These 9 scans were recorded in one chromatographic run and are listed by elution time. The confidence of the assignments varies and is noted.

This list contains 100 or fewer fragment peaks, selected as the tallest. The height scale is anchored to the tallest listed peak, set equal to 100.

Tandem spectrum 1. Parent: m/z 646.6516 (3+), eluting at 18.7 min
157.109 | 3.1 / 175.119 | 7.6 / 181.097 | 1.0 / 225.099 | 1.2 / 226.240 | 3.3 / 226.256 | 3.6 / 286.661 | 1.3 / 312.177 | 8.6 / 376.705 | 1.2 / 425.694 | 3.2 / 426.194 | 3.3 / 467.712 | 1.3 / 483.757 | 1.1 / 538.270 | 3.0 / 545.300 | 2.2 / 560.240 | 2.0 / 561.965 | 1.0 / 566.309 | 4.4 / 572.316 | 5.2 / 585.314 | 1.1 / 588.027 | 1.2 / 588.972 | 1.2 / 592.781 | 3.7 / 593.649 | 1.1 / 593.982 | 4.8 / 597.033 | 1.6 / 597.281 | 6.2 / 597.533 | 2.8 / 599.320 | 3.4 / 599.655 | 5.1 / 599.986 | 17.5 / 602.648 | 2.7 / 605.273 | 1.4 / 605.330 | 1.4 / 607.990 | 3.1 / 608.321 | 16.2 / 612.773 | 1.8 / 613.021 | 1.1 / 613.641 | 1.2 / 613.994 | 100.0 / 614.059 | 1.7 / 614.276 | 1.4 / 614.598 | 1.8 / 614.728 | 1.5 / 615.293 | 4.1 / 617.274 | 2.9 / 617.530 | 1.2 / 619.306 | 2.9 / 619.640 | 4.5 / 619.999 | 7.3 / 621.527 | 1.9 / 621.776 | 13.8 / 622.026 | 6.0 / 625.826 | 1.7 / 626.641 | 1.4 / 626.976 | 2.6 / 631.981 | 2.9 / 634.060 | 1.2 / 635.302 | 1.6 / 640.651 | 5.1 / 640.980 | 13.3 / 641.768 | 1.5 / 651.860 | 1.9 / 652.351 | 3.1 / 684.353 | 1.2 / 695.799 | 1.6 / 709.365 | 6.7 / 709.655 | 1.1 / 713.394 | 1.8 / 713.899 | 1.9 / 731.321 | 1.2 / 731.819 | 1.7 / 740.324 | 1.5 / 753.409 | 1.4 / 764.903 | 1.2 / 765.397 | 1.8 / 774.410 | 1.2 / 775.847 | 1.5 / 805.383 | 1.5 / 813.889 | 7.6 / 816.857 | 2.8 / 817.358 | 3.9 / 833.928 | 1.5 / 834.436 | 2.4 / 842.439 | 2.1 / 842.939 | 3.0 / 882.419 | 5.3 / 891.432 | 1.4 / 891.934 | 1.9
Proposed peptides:
  RPQTPETRPRT(ph)PEHR, fairly high
Calculated monoisotopic mass: 1936.9381 Da | Precursor mass error: -2.6 ppm | Bond coverage: 6 of 14 | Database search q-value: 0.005 | Observed mass: 1936.933 Da
Labelled peaks: 157.11 is y1-H2O, 175.12 is y1, 312.18 is y2, 483.76 is b8(2+), 538.27 is y4, 566.31 is y9-H3PO4(2+), 613.99 is parent-H3PO4(3+), 615.29 is y9(2+), 640.65 is parent-H2O(3+), 640.98 is parent-NH3(3+), 651.86 is b11-H3PO4(2+), 709.37 is b6, 764.90 is b13-H3PO4(2+), 805.38 is b13-NH3(2+), 813.89 is b13(2+), 842.44 is y14-H3PO4(2+), 842.94 is y14-H3PO4(2+) M+1, 882.42 is b14(2+), 891.43 is y14(2+), 891.93 is y14(2+) M+1

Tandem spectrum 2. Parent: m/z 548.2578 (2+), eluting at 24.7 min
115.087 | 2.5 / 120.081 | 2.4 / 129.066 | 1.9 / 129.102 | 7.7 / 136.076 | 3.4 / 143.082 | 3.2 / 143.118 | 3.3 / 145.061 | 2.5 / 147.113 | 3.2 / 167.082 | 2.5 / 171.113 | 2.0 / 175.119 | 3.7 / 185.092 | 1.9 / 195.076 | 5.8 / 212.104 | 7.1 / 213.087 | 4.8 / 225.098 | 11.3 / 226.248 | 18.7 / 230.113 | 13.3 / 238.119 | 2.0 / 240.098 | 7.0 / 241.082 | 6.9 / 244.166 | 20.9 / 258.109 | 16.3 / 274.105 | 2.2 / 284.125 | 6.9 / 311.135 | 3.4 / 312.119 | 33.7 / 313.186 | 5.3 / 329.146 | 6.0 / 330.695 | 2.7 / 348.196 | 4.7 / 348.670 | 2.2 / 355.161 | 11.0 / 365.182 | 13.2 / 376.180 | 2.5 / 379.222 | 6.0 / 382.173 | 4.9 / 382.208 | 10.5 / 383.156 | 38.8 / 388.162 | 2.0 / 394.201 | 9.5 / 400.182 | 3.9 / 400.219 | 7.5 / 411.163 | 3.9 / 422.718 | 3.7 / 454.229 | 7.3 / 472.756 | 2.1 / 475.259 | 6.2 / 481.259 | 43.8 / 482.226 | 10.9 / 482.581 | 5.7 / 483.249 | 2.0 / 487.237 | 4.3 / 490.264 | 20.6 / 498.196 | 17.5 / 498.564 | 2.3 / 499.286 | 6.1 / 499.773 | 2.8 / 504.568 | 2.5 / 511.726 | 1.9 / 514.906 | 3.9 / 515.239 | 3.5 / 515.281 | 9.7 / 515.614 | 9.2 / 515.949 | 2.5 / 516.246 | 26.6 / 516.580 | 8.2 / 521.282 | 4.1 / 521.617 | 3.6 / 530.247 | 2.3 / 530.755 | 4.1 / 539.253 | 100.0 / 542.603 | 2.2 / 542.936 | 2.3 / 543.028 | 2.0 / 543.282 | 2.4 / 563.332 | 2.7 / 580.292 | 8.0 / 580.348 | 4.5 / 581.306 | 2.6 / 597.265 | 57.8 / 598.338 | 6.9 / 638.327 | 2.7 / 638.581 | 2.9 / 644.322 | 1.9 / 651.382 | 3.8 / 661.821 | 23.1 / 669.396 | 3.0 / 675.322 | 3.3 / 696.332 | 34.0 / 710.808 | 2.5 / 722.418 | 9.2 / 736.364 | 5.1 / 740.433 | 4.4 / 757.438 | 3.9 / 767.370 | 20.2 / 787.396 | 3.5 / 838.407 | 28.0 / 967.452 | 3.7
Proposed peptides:
  QEAAVVSS(ph)PK, high
Calculated monoisotopic mass: 1094.5009 Da | Precursor mass error: +0.1 ppm | Bond coverage: 9 of 9 | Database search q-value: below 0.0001 | Observed mass: 1094.501 Da
Labelled peaks: 115.09 is internal AA-CO, 129.10 is y1-H2O, 143.08 is internal AA, 143.12 is internal AV-CO, 147.11 is y1, 171.11 is internal AV, 230.11 is a2, 240.10 is b2-H2O, 241.08 is b2-NH3, 244.17 is y2, 258.11 is b2, 311.14 is b3-H2O, 312.12 is b3-NH3, 313.19 is y3-H3PO4, 329.15 is b3, 348.67 is y6(2+), 382.17 is b4-H2O, 383.16 is b4-NH3, 400.18 is b4, 400.22 is y4-H3PO4, 411.16 is y3, 482.23 is b5-NH3, 498.20 is y4, 499.29 is y5-H3PO4, 539.25 is parent-H2O(2+), 597.27 is y5, 669.40 is y7-H3PO4, 696.33 is y6, 740.43 is y8-H3PO4, 767.37 is y7, 838.41 is y8, 967.45 is y9

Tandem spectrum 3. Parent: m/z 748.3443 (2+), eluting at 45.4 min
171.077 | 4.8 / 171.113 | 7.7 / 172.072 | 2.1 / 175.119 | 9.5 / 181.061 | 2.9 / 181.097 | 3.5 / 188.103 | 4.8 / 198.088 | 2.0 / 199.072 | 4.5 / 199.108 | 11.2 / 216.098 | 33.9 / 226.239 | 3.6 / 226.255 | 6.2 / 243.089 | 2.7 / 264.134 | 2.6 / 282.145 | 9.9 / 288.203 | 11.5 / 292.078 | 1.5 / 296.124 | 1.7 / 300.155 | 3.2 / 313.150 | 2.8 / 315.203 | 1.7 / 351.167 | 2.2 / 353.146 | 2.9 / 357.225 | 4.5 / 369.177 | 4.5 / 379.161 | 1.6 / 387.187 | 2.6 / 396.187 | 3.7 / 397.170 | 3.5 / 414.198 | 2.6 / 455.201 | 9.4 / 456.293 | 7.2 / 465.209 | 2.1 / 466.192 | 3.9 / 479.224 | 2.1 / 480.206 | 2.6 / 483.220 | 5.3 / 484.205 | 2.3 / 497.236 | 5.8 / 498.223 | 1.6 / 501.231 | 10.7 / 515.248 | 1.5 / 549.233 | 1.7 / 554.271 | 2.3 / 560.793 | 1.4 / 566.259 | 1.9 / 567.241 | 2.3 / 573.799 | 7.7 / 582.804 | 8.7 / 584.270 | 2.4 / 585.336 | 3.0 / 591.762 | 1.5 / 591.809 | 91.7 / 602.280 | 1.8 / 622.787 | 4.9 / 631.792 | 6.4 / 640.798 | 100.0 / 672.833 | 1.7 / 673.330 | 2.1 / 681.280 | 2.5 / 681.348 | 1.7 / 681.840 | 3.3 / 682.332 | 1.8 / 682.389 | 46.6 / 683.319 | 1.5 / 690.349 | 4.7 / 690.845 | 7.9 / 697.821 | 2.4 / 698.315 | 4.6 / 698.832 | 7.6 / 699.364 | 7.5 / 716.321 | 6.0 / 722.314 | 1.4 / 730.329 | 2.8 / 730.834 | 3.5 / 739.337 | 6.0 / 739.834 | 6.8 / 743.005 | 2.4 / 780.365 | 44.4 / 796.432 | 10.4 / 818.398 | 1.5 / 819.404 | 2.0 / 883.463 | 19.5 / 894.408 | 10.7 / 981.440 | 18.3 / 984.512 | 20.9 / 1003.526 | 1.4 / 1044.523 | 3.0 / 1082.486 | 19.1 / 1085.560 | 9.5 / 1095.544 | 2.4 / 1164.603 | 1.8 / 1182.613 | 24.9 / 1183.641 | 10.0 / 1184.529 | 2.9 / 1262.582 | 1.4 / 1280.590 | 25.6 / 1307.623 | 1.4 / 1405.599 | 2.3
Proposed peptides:
  TNPTTSNPEVS(ph)IR, high
Calculated monoisotopic mass: 1494.6716 Da | Precursor mass error: +1.7 ppm | Bond coverage: 12 of 12 | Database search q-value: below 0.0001 | Observed mass: 1494.674 Da
Labelled peaks: 171.11 is internal PT-CO, 175.12 is y1, 181.10 is internal PT-H2O, 188.10 is a2, 198.09 is b2-H2O, 199.07 is b2-NH3, 199.11 is internal PT, 216.10 is b2, 282.15 is internal PTT-H2O, 288.20 is y2, 296.12 is b3-NH3, 300.16 is internal PTT, 313.15 is b3, 357.23 is y3-H3PO4, 387.19 is internal PTTS, 396.19 is b4-H2O, 397.17 is b4-NH3, 414.20 is b4, 455.20 is y3, 456.29 is y4-H3PO4, 497.24 is b5-H2O, 498.22 is b5-NH3, 501.23 is internal PTTSN, 515.25 is b5, 554.27 is y4, 584.27 is b6-H2O, 585.34 is y5-H3PO4, 591.81 is y11-H3PO4(2+), 602.28 is b6, 631.79 is y11-H2O(2+), 640.80 is y11(2+), 682.39 is y6-H3PO4, 683.32 is y5, 697.82 is y12(2+), 698.32 is b7-H2O, 716.32 is b7, 739.34 is parent-H2O(2+), 739.83 is parent-NH3(2+), 780.37 is y6, 796.43 is y7-H3PO4, 883.46 is y8-H3PO4, 894.41 is y7, 981.44 is y8, 984.51 is y9-H3PO4, 1082.49 is y9, 1085.56 is y10-H3PO4, 1182.61 is y11-H3PO4, 1262.58 is y11-H2O, 1280.59 is y11

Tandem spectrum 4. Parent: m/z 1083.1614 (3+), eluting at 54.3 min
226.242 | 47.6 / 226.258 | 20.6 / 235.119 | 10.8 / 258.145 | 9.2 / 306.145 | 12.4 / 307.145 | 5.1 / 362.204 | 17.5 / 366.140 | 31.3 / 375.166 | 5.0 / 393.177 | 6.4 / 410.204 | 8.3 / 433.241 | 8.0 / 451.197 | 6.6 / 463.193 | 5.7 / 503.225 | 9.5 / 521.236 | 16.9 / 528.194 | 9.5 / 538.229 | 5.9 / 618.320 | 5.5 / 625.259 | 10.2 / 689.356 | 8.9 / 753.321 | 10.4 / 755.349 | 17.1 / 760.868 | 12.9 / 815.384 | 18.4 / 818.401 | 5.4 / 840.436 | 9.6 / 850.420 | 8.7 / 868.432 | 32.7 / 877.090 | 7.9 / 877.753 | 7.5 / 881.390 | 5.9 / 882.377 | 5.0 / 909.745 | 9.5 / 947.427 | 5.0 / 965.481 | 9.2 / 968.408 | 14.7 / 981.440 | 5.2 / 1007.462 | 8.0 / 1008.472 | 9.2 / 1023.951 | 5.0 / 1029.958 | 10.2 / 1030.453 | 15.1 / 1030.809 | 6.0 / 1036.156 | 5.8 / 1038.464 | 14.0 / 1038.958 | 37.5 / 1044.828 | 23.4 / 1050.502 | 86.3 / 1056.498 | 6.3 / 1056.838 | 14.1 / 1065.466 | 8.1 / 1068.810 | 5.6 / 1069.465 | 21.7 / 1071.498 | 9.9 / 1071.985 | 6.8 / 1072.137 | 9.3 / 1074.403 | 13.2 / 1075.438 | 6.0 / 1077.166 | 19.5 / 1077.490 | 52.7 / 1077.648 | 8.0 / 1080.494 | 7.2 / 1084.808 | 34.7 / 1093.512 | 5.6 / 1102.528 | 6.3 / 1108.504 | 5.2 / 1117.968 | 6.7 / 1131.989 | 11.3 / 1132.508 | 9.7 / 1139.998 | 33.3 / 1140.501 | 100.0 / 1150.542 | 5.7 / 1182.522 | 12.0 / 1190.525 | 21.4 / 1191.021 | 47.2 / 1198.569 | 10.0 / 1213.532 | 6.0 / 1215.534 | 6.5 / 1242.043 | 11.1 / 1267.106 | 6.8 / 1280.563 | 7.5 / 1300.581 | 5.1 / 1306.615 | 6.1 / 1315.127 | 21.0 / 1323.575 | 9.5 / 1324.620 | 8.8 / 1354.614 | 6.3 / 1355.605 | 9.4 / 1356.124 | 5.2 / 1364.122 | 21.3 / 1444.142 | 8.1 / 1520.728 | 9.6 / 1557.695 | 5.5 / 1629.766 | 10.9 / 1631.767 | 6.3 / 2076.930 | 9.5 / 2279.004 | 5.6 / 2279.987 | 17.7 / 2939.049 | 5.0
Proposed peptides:
  TGFSQPHLPNSERS(ph)PSQNTHFEANAASQK, fairly high
Calculated monoisotopic mass: 3246.4480 Da | Precursor mass error: +4.4 ppm | Bond coverage: 13 of 28 | Observed mass: 3246.462 Da
Labelled peaks: 258.15 is y2-NH3, 306.15 is b3, 362.20 is y3, 375.17 is b4-H2O, 393.18 is b4, 433.24 is y4, 503.23 is b5-H2O, 521.24 is b5, 618.32 is y6, 689.36 is y7, 755.35 is b7, 760.87 is b14-H3PO4(2+), 815.38 is y15(2+), 818.40 is y8, 840.44 is a8, 850.42 is b8-H2O, 868.43 is b8, 965.48 is b9, 981.44 is y26(3+), 1050.50 is parent-H3PO4(3+), 1077.49 is parent-NH3(3+), 1102.53 is y10, 1190.53 is y21(2+), 1191.02 is y21(2+) M+1, 1215.53 is b21(2+), 1300.58 is y12-NH3, 1315.13 is y24-H3PO4(2+), 1355.61 is y24-NH3(2+), 1364.12 is y24(2+), 1520.73 is b14-H3PO4, 1629.77 is y15

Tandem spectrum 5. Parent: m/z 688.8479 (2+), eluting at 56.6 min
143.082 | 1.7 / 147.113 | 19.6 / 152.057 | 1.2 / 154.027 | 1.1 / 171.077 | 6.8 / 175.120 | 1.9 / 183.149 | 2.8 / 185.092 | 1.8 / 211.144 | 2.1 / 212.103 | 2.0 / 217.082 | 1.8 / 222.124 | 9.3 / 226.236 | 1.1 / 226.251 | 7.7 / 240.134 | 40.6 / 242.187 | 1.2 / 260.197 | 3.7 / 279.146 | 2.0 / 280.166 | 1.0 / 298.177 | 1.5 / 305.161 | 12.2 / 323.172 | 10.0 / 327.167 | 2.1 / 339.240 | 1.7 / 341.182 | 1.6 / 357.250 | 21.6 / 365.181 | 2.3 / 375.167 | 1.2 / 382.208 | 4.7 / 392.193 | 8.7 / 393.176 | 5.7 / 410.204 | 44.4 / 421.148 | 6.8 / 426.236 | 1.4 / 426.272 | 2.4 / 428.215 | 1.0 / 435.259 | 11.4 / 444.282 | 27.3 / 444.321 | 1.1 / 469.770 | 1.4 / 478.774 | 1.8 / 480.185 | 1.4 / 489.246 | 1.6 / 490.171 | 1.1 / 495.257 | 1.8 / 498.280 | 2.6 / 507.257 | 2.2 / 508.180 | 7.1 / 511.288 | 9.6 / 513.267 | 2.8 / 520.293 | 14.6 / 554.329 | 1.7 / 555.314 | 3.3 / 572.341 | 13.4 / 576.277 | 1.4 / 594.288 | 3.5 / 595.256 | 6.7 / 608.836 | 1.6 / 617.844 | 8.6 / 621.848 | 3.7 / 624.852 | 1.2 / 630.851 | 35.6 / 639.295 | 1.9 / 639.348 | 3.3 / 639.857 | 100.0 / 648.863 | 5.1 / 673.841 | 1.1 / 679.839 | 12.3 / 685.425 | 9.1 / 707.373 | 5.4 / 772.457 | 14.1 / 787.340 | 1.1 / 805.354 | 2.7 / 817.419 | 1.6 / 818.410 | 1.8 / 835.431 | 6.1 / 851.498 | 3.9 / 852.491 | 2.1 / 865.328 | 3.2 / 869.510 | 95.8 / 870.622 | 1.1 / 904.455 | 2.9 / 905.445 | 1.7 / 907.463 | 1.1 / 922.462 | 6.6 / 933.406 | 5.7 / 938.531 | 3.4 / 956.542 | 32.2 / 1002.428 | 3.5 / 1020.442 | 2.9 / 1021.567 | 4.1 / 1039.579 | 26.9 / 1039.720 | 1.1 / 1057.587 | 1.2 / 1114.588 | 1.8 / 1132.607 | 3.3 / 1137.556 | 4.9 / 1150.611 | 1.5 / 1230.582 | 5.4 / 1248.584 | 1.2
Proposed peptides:
  (pyro)-QKT(ph)SPSLQSPLK, medium
  (pyro)-QKTS(ph)PSLQSPLK, very low
The fragments leave the site open.
Observed mass: 1375.681 Da
Labelled peaks (best match): 147.11 is y1, 183.15 is internal PL-CO, 185.09 is internal SP, 211.14 is internal PL, 222.12 is b2-H2O, 240.13 is b2, 242.19 is y2-H2O, 260.20 is y2, 280.17 is internal PSL-H2O, 298.18 is internal PSL, 323.17 is b3-H3PO4, 339.24 is y3-H2O, 357.25 is y3, 410.20 is b4-H3PO4, 421.15 is b3, 426.24 is internal PSLQ, 426.27 is y4-H2O, 435.26 is y8(2+), 444.28 is y4, 469.77 is y9-H2O(2+), 478.77 is y9(2+), 480.19 is a4, 490.17 is b4-H2O, 507.26 is b5-H3PO4, 508.18 is b4, 513.27 is internal PSLQS, 520.29 is y10-H3PO4(2+), 554.33 is y5-H2O, 555.31 is y5-NH3, 572.34 is y5, 594.29 is b6-H3PO4, 639.86 is parent-H3PO4(2+), 679.84 is parent-H2O(2+), 685.43 is y6, 707.37 is b7-H3PO4, 772.46 is y7, 787.34 is b7-H2O, 805.35 is b7, 835.43 is b8-H3PO4, 851.50 is y8-H2O, 852.49 is y8-NH3, 869.51 is y8, 922.46 is b9-H3PO4, 933.41 is b8, 938.53 is y9-H2O, 956.54 is y9, 1002.43 is b9-H2O, 1020.44 is b9, 1039.58 is y10-H3PO4, 1132.61 is b11-H3PO4, 1137.56 is y10, 1230.58 is b11

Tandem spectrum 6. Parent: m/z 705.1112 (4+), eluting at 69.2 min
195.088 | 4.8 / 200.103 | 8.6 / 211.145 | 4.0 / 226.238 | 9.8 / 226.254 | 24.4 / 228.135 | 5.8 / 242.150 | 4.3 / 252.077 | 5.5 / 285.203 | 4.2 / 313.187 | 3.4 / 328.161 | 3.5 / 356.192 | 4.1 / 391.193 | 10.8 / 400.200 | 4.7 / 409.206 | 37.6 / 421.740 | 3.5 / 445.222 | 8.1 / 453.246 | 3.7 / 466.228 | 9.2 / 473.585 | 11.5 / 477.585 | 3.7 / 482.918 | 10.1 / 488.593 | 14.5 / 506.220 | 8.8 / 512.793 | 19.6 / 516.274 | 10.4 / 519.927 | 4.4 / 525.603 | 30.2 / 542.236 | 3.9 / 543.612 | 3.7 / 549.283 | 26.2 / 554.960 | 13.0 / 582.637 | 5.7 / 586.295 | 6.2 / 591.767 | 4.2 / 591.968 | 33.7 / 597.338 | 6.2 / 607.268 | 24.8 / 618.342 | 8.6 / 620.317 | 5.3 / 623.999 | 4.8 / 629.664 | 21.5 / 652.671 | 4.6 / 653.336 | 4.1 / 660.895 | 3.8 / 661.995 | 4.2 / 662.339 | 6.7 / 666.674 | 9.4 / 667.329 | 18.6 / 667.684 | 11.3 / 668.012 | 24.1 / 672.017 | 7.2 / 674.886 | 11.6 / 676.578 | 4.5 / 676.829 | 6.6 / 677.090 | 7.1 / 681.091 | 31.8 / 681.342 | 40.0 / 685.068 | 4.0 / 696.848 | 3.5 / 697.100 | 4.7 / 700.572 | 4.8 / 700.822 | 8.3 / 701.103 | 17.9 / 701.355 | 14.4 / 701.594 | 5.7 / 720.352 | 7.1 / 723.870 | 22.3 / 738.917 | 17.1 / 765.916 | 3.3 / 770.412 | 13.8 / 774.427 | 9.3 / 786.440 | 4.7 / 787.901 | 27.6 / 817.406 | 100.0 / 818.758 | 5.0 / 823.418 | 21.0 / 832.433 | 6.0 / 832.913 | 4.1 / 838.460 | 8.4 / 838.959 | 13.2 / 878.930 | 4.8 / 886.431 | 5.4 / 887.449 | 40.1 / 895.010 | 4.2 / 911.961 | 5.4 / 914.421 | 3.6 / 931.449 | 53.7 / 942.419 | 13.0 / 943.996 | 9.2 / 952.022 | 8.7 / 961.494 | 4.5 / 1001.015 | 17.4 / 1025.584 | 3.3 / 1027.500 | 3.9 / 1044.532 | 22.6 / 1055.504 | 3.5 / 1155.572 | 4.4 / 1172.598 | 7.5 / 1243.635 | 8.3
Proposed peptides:
  RKPVHSHS(ph)LPNLQAQLNPLTDSER, medium
  RKPVHS(ph)HSLPNLQAQLNPLTDSER, very low
The fragments leave the site open.
Observed mass: 2816.416 Da
Labelled peaks (best match): 200.10 is internal QA, 211.15 is internal LP, 228.14 is internal NL, 242.15 is internal LQ, 285.20 is b2, 313.19 is internal LQA, 328.16 is internal QAQ, 356.19 is internal NLQ, 391.19 is y3, 400.20 is y7-H2O(2+), 409.21 is y7(2+), 421.74 is b7(2+), 445.22 is b11(3+), 453.25 is internal PNLQ, 466.23 is y8(2+), 482.92 is b12(3+), 506.22 is y4, 512.79 is b9-H3PO4(2+), 525.60 is b13(3+), 549.28 is b14(3+), 591.97 is b15(3+), 607.27 is y5, 618.34 is b11-H3PO4(2+), 629.66 is b16(3+), 667.33 is b11(2+), 667.68 is b17(3+), 668.01 is b17(3+) M+1, 674.89 is b12-H3PO4(2+), 720.35 is y6, 723.87 is b12(2+), 738.92 is b13-H3PO4(2+), 774.43 is b14-H3PO4(2+), 787.90 is b13(2+), 817.41 is y7, 823.42 is b14(2+), 838.46 is b15-H3PO4(2+), 838.96 is b15-H3PO4(2+) M+1, 878.93 is b15-NH3(2+), 887.45 is b15(2+), 895.01 is b16-H3PO4(2+), 914.42 is y8-NH3, 931.45 is y8, 944.00 is b16(2+), 952.02 is b17-H3PO4(2+), 1001.02 is b17(2+), 1027.50 is y9-NH3, 1044.53 is y9, 1155.57 is y10-NH3, 1172.60 is y10, 1243.64 is y11

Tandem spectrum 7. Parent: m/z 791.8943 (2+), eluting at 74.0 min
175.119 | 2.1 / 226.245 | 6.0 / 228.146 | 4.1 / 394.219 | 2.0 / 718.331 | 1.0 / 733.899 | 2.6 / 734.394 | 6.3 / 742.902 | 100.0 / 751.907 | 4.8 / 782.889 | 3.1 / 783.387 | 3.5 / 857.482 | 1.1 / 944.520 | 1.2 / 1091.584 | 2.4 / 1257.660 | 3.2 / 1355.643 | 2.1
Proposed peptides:
  RAPS(ph)FSGPLNLSTR, fairly high
Calculated monoisotopic mass: 1581.7665 Da | Precursor mass error: +4.8 ppm | Bond coverage: 5 of 13 | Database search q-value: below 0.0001 | Observed mass: 1581.774 Da
Labelled peaks: 175.12 is y1, 228.15 is b2, 394.22 is b4-H3PO4, 742.90 is parent-H3PO4(2+), 782.89 is parent-H2O(2+), 783.39 is parent-NH3(2+), 857.48 is y8, 944.52 is y9, 1091.58 is y10, 1257.66 is y12-H3PO4, 1355.64 is y12

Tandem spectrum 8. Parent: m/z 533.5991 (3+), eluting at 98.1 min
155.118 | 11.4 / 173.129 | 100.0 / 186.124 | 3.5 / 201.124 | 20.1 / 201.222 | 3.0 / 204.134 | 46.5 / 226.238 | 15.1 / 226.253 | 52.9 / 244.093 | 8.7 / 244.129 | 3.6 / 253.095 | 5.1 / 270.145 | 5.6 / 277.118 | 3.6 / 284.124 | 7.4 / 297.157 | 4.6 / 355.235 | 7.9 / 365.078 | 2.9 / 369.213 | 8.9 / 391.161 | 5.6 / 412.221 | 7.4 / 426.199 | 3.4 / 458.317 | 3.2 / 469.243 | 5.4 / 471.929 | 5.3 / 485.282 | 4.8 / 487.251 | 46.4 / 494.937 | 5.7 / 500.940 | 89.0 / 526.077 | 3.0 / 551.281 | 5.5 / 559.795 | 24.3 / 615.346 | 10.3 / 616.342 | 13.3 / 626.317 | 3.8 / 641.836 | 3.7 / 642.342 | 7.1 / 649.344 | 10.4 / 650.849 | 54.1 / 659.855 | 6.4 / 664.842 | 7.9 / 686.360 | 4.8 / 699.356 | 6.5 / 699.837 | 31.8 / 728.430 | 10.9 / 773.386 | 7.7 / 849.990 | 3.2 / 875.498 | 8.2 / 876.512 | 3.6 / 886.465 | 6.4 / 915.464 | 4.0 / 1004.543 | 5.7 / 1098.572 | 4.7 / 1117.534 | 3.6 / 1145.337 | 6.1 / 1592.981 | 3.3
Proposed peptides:
  SLS(ph)INEFLKPADGK, high
Calculated monoisotopic mass: 1597.7753 Da | Precursor mass error: +0.1 ppm | Bond coverage: 9 of 13 | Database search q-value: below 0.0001 | Observed mass: 1597.775 Da
Labelled peaks: 173.13 is a2, 186.12 is y2-H2O, 201.12 is b2, 204.13 is y2, 244.09 is internal NE, 244.13 is y5(2+), 270.15 is b3-H3PO4, 277.12 is internal EF, 284.12 is internal PAD, 391.16 is internal NEF, 412.22 is internal KPAD, 469.24 is y5-H2O, 487.25 is y5, 500.94 is parent-H3PO4(3+), 551.28 is y10-NH3(2+), 559.80 is y10(2+), 615.35 is y6, 616.34 is y11(2+), 626.32 is b6-H3PO4, 649.34 is b12-H3PO4(2+), 650.85 is y12-H3PO4(2+), 699.84 is y12(2+), 728.43 is y7, 773.39 is b7-H3PO4, 875.50 is y8, 886.47 is b8-H3PO4, 1004.54 is y9

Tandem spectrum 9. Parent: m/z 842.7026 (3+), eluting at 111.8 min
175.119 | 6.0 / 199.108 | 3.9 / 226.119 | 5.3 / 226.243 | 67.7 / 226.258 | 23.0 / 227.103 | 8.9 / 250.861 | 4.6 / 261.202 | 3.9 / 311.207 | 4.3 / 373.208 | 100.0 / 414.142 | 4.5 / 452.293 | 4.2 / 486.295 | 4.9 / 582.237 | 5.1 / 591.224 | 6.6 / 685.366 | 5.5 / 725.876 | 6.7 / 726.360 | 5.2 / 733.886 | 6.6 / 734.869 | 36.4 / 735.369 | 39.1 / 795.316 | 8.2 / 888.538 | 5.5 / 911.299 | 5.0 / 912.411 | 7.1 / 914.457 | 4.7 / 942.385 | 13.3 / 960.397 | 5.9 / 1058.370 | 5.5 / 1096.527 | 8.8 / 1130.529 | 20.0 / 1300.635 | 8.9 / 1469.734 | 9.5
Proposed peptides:
  S(ph)SSFSMFGFPAGIDTNNEAIPEK, very low
  SSSFS(ph)MFGFPAGIDTNNEAIPEK, very low
  SS(ph)SFSMFGFPAGIDTNNEAIPEK, very low
  SSS(ph)FSMFGFPAGIDTNNEAIPEK, very low
The fragments leave the site open.
Observed mass: 2525.086 Da
Labelled peaks (best match): 199.11 is internal PE-CO, 226.12 is internal PAG, 227.10 is internal PE, 373.21 is y3, 486.30 is y4, 726.36 is y14-NH3(2+), 734.87 is y14(2+), 735.37 is y14(2+) M+1, 911.30 is b8, 914.46 is y8, 960.40 is b9-H3PO4, 1058.37 is b9, 1130.53 is y10, 1300.64 is y12

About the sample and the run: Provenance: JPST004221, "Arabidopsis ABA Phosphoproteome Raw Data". Species: Arabidopsis thaliana. Conditions of this sample: strain: Col-0; genotype: wild type; material: shoot; treatment: abscisic acid (ABA); dose: 50 µM; time: 90 min; extract: phosphopeptide enrichment (HAMMOC). The protease used was trypsin. Instrument used: Q Exactive. Fragmentation used: HCD.